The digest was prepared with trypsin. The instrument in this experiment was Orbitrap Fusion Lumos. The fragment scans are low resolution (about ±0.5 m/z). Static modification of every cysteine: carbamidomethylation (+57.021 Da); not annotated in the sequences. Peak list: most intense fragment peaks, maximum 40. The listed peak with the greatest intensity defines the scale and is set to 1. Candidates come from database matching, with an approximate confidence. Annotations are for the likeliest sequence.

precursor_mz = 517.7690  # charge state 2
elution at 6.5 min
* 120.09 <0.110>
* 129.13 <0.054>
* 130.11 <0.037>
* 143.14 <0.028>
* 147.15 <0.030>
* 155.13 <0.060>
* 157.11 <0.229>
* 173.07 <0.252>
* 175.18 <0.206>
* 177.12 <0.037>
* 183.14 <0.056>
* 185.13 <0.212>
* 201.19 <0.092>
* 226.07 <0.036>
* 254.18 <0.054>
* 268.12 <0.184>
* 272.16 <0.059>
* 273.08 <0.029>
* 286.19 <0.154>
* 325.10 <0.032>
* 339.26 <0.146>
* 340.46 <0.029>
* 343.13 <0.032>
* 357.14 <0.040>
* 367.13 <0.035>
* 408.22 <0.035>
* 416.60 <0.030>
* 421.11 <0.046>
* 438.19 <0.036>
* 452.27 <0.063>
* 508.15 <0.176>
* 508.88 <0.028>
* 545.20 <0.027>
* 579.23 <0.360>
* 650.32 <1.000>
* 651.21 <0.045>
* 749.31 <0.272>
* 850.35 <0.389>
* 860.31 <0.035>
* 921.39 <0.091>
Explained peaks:
a2 or y1-H2O: 157.11
y1: 175.18
b2: 185.13
b3-H2O: 268.12
y2-H2O: 272.16
b3: 286.19
a4: 357.14
b4-H2O: 367.13
y3: 421.11
b5-H2O: 438.19
y4: 508.15
prec-H2O^2: 508.88
y5: 579.23
y6: 650.32
y6 iso1: 651.21
y7: 749.31
y8: 850.35
b9: 860.31
y9: 921.39
Rank 1: LATVAASMDR (0.99)
PTMs: none; Elemental formula: C42H75N13O15S; Theoretical neutral mass: 1033.5226 Da; Explained intensity: 74%; Backbone bonds with an ion: 8 of 9